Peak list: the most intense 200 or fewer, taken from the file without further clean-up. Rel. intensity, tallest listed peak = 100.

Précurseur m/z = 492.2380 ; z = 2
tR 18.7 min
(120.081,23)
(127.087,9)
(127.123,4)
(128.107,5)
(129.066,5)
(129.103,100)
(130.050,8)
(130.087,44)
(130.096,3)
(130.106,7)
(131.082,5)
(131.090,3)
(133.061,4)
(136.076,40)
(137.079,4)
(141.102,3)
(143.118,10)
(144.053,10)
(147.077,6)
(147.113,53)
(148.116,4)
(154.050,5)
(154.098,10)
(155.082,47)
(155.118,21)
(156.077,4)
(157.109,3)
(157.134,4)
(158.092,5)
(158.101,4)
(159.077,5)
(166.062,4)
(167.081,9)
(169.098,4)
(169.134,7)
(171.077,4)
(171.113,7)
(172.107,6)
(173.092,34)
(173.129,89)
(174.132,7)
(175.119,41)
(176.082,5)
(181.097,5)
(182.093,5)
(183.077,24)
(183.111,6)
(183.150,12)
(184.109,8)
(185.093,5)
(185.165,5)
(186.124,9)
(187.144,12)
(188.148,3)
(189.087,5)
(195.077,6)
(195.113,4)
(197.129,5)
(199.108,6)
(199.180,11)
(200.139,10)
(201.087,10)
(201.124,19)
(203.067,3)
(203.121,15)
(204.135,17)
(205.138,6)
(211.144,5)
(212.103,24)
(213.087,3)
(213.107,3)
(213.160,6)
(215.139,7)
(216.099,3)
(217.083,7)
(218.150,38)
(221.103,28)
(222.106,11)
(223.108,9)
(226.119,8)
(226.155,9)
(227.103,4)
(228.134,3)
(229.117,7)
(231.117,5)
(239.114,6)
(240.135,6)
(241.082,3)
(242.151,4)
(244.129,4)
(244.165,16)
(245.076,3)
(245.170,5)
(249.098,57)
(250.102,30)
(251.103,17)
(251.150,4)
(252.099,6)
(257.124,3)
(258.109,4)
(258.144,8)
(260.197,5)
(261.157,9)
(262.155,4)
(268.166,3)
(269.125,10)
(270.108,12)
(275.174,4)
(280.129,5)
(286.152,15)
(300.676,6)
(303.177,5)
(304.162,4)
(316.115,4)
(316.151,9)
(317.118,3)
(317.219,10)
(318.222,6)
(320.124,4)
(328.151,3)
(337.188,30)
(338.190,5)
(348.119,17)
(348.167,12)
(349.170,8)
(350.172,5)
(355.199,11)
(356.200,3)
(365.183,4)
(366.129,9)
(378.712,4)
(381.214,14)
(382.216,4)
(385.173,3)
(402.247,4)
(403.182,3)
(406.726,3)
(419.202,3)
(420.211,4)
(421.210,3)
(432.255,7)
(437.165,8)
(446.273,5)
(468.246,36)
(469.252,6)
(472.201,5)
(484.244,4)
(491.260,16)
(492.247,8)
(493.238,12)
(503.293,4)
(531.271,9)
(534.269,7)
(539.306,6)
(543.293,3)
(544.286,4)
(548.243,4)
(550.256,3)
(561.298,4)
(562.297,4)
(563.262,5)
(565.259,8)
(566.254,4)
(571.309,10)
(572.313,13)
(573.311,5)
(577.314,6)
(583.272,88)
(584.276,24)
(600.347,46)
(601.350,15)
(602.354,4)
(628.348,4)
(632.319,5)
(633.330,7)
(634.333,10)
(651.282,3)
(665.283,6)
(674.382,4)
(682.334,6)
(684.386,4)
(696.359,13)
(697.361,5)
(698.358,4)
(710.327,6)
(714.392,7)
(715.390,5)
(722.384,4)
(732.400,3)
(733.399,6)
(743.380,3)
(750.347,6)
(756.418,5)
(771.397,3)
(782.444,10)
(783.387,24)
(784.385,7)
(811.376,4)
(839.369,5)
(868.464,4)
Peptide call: EASIDSYAK
Certainty: almost certain
Runners-up: none in contention
Elemental formula: C42H66N10O17
Calculated monoisotopic mass: 982.4607 Da
Precursor error: +0.7 ppm
Explained intensity: 33%
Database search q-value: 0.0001
Source protein: Carnitine O-palmitoyltransferase 1, liver isoform (Cpt1a, P97742)
Position in protein: 433-441
Species: Mus musculus
Measured neutral mass: 982.461 Da
Ions assigned:
147.113,y1+
218.150,y2+
381.214,y3+
468.246,y4+
583.272,y5+
696.359,y6+
783.387,y7+
201.087,b2+
129.103,y1-H2O+
130.087,y1-NH3+
200.139,y2-H2O+
201.124,y2-NH3+
565.259,y5-H2O+
419.202,y8-NH3++
183.077,b2-H2O+
270.108,b3-H2O+
173.092,a2+
316.151,internal SID
348.119,internal DSY-H2O
366.129,internal DSY
403.182,internal SIDS
437.165,internal DSYA
136.076,imm Y
137.079,imm Y 13C
148.116,y1+ 13C
382.216,y3+ 13C
469.252,y4+ 13C
584.276,y5+ 13C
697.361,y6+ 13C
698.358,y6+ 13C2
784.385,y7+ 13C

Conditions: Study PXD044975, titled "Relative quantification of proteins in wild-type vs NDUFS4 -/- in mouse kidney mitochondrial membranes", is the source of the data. Species of origin: Mus musculus. Recorded for this sample: material: kidney mitochondrial membranes; genotype: Ndufs4 knockout (-/-); health: Leigh syndrome model; time: age 4-5 weeks. The protease here was trypsin. The instrument in this experiment was Q Exactive HF; ions were fragmented by HCD.